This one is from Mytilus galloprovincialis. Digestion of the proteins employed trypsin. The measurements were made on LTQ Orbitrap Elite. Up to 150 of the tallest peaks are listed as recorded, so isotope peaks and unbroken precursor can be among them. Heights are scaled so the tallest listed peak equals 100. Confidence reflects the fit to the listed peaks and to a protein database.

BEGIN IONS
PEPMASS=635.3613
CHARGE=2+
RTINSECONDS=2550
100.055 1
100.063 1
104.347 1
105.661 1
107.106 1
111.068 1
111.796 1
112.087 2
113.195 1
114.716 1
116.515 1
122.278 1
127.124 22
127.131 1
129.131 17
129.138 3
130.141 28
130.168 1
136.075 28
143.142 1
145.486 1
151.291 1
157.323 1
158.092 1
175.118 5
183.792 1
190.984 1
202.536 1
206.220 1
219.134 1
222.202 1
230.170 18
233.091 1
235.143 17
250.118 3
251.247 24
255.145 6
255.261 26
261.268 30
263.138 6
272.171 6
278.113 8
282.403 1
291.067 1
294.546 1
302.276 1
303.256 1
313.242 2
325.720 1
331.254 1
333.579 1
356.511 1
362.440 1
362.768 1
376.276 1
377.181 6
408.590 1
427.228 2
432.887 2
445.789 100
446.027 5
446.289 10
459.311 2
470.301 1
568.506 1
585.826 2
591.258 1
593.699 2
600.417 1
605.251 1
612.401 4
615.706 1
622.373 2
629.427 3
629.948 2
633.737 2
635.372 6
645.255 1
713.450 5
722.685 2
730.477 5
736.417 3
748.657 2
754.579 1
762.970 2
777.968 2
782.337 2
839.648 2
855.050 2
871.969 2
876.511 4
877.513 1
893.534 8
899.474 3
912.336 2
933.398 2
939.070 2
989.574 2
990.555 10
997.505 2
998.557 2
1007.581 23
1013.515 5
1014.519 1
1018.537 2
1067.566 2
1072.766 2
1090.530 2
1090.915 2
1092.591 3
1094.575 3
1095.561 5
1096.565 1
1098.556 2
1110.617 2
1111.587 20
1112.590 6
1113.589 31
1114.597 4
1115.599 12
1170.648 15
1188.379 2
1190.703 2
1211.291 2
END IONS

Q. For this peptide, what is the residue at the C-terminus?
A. R, arginine.

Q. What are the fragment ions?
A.
- imm. R-NH3, 112.09
- tag reporter, 127.12
- tag reporter, 127.13
- tag reporter, 129.13
- tag reporter, 129.14
- tag reporter, 130.14
- imm. Y, 136.08
- y(1)-NH3, 158.09
- y(1), 175.12
- whole tag, 230.17
- a(2), 235.14
- y(2)-NH3, 255.15
- b(2), 263.14
- y(2), 272.17
- b(3), 377.18
- y(7)²⁺, 585.83
- y(3)-NH3, 612.40
- internal YTK(tmt), 622.37
- y(3), 629.43
- y(4)-NH3, 713.45
- y(4), 730.48
- internal NYTK(tmt), 736.42
- y(5)-NH3, 876.51
- y(5)-NH3+i, 877.51
- y(5), 893.53
- y(6)-H2O, 989.57
- y(6)-NH3, 990.56
- b(6), 998.56
- y(6), 1007.58
- y(7), 1170.65

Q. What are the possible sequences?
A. VYNYTK(tmt)PR - 0.99

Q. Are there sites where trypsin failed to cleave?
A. Missed sites: 0.